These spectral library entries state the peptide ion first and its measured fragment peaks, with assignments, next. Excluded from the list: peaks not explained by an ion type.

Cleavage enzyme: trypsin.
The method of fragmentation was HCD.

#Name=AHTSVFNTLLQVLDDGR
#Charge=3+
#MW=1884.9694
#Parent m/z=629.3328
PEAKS
158.092 | 15 = y1-NH3
175.119 | 21 = y1
181.108 | 4 = a2
185.164 | 11 = VL-CO internal
187.144 | 8 = TL-CO internal
198.087 | 13 = NT-H2O internal
200.139 | 9 = QV-CO internal
201.123 | 10 = LD-CO internal
209.103 | 33 = b2
213.159 | 6 = VL internal
215.114 | 8 = y2-NH3
215.139 | 4 = TL internal
216.099 | 6 = NT internal
228.135 | 6 = QV internal
229.118 | 6 = LD internal
232.140 | 100 = y2
239.114 | 5 = HT internal
242.150 | 16 = LQ internal
262.118 | 6 = FN internal
292.140 | 5 = b3-H2O
310.150 | 16 = b3
330.141 | 5 = y3-NH3
341.218 | 6 = LQV internal
347.167 | 48 = y3
379.173 | 8 = b4-H2O
392.703 | 5 = y7-H2O²⁺
397.178 | 6 = b4
420.704 | 12 = b8-H2O²⁺
429.709 | 10 = b8²⁺
462.193 | 20 = y4
468.257 | 6 = a5
478.241 | 25 = b5-H2O
496.251 | 18 = b5
558.253 | 5 = y5-NH3
575.278 | 41 = y5
625.313 | 6 = b6-H2O
643.320 | 16 = b6
674.346 | 38 = y6
757.363 | 18 = b7
784.392 | 8 = y7-H2O
785.378 | 18 = y7-NH3
802.404 | 24 = y7
840.400 | 22 = b8-H2O
858.410 | 14 = b8
915.488 | 31 = y8
953.475 | 5 = b9-H2O
971.493 | 8 = b9
$$$$
Probability correct: 99%